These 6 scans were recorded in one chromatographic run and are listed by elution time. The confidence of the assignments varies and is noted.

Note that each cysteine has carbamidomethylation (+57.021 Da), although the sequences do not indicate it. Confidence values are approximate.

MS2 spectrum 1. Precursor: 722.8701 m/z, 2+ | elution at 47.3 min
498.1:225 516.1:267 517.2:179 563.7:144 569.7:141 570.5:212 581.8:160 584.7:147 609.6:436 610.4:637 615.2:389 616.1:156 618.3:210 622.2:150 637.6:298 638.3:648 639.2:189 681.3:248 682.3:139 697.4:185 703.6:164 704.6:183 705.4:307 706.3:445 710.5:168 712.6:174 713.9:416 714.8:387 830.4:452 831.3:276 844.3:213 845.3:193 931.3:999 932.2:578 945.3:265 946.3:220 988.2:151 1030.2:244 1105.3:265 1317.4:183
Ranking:
  LLLCDPDTQEIK (prob. 99%)
What each peak is: 618.3 y5, 830.4 y7, 945.3 y8, 1105.3 y9, 609.6 y10^2, 615.2 b5, 713.9 p-H2O^2, 616.1 b5 M+1, 831.3 y7 M+1

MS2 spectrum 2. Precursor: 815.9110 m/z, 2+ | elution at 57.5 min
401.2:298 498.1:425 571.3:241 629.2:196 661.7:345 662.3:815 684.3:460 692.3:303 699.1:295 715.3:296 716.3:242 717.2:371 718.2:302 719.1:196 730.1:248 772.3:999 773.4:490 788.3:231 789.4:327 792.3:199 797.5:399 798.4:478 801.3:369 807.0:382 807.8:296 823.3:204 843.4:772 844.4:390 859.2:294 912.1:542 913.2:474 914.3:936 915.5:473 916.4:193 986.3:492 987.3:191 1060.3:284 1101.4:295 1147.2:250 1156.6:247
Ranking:
  SQDEAWAAGGSGILLR (prob. 90%)
What each peak is: 401.2 y3, 571.3 y5, 715.3 y7, 772.3 y8, 843.4 y9, 914.3 y10, 717.2 b6, 788.3 b7, 859.2 b8, 1060.3 b11, 807.0 p-H2O^2, 773.4 y8 M+1, 844.4 y9 M+1, 915.5 y10 M+1

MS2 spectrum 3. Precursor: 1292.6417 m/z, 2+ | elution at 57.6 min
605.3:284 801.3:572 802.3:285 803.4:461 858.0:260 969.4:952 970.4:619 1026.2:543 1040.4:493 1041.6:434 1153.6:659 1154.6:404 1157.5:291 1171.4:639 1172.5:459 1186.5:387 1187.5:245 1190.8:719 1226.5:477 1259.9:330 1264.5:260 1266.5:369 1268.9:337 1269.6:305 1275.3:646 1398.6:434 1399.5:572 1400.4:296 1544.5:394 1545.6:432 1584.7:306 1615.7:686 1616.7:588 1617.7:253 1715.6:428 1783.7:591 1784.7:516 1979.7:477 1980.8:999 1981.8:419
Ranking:
  TAVVYAPVDDKQEQAPAPVASLEAD (prob. 90%)
What each peak is: 969.4 y10, 1040.4 y11, 1783.7 y17, 1979.7 y19, 1157.5 y22^2, 1615.7 b15, 1398.6 b13-H2O, 1399.5 b13-NH3, 605.3 b6 or y6, 801.3 y8 or b8, 1026.2 y20^2 or b20^2, 970.4 y10 M+1, 1400.4 b13-NH3 M+1, 1616.7 b15 M+1, 1784.7 y17 M+1

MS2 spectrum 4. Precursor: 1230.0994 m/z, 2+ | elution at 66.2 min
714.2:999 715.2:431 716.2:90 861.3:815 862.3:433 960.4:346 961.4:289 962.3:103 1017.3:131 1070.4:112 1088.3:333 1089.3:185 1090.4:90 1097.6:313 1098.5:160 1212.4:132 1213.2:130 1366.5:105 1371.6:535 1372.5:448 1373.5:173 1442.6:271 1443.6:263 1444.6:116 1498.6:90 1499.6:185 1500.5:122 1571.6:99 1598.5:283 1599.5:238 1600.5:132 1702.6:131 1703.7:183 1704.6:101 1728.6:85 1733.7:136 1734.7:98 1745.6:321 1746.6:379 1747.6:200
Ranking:
  AAGASWIQFDEPLLVM[Oxidation]DLDSHK (prob. 60%)
  anything else (prob. 40%)
What each peak is: 714.2 y6, 861.3 y7, 960.4 y8, 1499.6 b14, 1598.5 b15, 1745.6 b16, 1728.6 b16-NH3, 715.2 y6 M+1, 862.3 y7 M+1, 1500.5 b14 M+1, 1599.5 b15 M+1, 1746.6 b16 M+1

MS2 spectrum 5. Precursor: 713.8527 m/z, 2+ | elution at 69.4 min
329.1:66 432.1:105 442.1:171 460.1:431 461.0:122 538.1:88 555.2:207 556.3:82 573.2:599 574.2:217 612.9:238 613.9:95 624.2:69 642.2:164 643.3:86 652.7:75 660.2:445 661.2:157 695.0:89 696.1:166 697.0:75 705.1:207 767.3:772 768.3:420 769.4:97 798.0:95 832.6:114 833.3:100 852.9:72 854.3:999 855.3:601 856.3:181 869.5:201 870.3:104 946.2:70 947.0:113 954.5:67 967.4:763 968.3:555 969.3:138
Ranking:
  DSSGILSPFNFSR (prob. 90%)
What each peak is: 767.3 y6, 854.3 y7, 967.4 y8, 612.9 y11^2, 460.1 b5, 573.2 b6, 660.2 b7, 329.1 b4-H2O, 442.1 b5-H2O, 555.2 b6-H2O, 642.2 b7-H2O, 432.1 a5, 705.1 p-H2O^2, 461.0 b5 M+1, 556.3 b6-H2O M+1, 574.2 b6 M+1, 643.3 b7-H2O M+1, 661.2 b7 M+1, 768.3 y6 M+1, 855.3 y7 M+1, 968.3 y8 M+1

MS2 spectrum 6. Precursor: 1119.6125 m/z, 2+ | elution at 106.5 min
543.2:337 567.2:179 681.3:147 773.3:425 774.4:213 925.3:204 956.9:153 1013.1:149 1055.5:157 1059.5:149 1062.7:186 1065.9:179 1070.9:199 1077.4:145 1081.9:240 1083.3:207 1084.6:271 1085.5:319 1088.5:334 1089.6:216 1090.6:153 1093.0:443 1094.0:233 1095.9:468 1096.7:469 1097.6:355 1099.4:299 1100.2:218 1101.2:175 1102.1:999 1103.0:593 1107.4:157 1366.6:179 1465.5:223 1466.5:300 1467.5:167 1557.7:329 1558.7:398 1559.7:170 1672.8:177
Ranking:
  [Gln->pyro-Glu]-QTLAGLNPFSIQLVTEWPIK (prob. 90%)
What each peak is: 543.2 y4, 773.3 y6, 1557.7 y13, 956.9 y17^2, 567.2 b6, 681.3 b7, 925.3 b9, 1366.6 b13, 1465.5 b14, 1107.4 b11-H2O, 774.4 y6 M+1, 1558.7 y13 M+1

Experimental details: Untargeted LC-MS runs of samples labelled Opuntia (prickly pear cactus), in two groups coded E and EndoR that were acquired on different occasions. Digestion protease: trypsin. The method of fragmentation was CID. The fragment scans are low resolution (about ±0.5 m/z).